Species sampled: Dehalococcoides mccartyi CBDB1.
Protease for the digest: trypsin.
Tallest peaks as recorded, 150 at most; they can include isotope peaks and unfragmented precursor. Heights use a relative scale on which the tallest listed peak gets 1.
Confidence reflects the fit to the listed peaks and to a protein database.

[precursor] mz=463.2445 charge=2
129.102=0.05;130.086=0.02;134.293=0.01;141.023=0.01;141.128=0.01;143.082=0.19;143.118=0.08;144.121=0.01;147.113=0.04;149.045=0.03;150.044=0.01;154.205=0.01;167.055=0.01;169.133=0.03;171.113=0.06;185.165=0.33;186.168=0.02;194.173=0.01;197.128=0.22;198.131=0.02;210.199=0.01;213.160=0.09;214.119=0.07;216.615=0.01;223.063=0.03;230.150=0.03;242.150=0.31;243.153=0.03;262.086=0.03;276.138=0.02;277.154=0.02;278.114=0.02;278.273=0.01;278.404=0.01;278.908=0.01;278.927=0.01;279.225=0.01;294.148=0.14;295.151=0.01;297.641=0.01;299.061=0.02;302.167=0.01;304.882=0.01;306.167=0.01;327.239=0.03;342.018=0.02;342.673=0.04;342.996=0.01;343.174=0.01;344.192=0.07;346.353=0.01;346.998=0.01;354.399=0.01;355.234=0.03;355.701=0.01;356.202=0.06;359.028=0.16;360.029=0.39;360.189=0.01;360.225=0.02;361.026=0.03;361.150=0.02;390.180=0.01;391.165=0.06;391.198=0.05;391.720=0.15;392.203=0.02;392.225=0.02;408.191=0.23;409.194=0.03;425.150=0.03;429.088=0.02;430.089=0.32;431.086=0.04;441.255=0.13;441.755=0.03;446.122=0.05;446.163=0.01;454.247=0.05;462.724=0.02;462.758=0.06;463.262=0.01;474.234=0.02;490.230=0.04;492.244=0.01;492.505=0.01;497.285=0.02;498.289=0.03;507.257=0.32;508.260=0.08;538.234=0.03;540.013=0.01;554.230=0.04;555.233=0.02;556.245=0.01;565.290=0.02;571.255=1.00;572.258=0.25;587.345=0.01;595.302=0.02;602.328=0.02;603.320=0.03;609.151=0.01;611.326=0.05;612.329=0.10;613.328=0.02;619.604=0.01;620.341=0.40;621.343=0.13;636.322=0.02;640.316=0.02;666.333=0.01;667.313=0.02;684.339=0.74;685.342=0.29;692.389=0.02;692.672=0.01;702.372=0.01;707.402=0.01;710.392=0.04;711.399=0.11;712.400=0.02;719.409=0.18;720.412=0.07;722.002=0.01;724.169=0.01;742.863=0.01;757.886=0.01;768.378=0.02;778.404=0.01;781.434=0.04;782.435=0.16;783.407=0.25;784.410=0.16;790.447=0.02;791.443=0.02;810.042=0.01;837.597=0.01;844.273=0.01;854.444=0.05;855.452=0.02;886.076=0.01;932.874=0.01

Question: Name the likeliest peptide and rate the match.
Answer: AAVIYNM[Oxidation]K, probability 0.99

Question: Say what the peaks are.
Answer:
147.113  y1 +K
294.148  y2 +M[Oxidation]
408.191  y3 +N
571.255  y4 +Y
684.339  y5 +I
342.673  y5++
783.407  y6 +V
854.444  y7 +A
143.082  b2 +AA
242.150  b3 +V
355.234  b4 +I
129.102  y1-H2O
130.086  y1-NH3
230.150  y2-CH4SO
276.138  y2-H2O
344.192  y3-CH4SO
390.180  y3-H2O
391.165  y3-NH3
507.257  y4-CH4SO
554.230  y4-NH3
620.341  y5-CH4SO
667.313  y5-NH3
719.409  y6-CH4SO
790.447  y7-CH4SO
327.239  a4
391.198  internal IYN
425.150  internal YNM[Oxidation]
538.234  internal IYNM[Oxidation]
243.153  b3 M+1
295.151  y2 M+1
343.174  y5++ M+1
392.203  internal IYN M+1
409.194  y3 M+1
508.260  y4-CH4SO M+1
555.233  y4-NH3 M+1
572.258  y4 M+1
621.343  y5-CH4SO M+1
685.342  y5 M+1
720.412  y6-CH4SO M+1
784.410  y6 M+1
855.452  y7 M+1

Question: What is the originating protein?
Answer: Bifunctional chorismate mutase/prephenate dehydratase (pheA, A0A916KLX1), residues 235 to 242.

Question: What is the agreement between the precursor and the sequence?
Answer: From the calculated m/z, 463.2442, an error of +0.6 ppm follows.

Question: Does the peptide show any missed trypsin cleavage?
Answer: None were missed.